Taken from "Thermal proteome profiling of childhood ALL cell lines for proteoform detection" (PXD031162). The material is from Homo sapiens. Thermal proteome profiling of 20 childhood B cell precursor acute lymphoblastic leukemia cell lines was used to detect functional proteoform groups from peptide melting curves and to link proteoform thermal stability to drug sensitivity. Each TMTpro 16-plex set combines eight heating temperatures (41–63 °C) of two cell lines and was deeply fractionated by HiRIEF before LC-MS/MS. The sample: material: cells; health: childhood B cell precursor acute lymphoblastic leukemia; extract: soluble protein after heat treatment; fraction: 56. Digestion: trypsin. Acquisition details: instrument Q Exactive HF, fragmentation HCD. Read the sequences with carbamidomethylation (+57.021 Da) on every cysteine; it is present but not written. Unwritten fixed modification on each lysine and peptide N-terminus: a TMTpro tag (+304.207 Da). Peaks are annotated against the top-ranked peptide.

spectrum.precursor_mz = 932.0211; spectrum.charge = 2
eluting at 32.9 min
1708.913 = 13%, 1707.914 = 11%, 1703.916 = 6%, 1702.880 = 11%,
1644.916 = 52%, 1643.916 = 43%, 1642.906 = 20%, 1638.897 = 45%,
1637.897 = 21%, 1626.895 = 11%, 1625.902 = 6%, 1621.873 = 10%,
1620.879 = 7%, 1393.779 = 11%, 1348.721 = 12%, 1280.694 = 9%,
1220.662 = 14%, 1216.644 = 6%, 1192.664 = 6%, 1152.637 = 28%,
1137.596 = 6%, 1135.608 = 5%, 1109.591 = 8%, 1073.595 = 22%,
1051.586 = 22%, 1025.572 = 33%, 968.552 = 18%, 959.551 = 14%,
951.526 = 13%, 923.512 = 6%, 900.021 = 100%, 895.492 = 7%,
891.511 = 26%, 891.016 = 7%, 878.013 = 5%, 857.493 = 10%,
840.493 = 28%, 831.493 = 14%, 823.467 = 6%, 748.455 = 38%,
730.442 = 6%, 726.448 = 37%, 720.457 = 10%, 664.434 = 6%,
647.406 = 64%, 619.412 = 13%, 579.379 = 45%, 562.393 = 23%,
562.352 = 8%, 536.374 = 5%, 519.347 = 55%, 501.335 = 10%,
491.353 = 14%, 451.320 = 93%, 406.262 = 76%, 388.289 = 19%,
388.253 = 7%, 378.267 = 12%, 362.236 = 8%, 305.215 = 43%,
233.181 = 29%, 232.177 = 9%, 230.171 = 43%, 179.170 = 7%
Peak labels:
  451.320 y1
  579.379 y2
  726.448 y3
  840.493 y4
  968.552 y5
  1216.644 y7
  406.262 b1
  519.347 b2
  647.406 b3
  748.455 b4
  895.492 b5
  1137.596 b7
  562.352 y2-17
  823.467 y4-17
  951.526 y5-17
  1051.586 y6-64
  1152.637 y7-64
  1280.694 y8-64
  1393.779 y9-64
  501.335 b2-18
  730.442 b4-18
  831.493 b5-64
  959.551 b6-64
  1073.595 b7-64
  1220.662 b8-64
  1348.721 b9-64
  378.267 a1
  491.353 a2
  619.412 a3
  720.457 a4
  1109.591 a7
  900.021 parent-64(2+)
  923.512 parent-17(2+)
  305.215 tag ion
Interpretation: TLQTM[+15.9949]QNFQK, almost certain
Modifications: oxidation on M5
Elemental formula: C69[13C]14H137N17[15N]4O24S
Precursor mass error: +3.2 ppm
Share of listed intensity explained: 63%
Bonds covered: 9 of 9
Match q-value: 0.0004
Source protein: Charged multivesicular body protein 2b (CHMP2B, Q9UQN3)
Position in protein: 121-130
Protein's organism: Homo sapiens
Precursor neutral mass: 1862.028 Da
Stretches of unproven order: none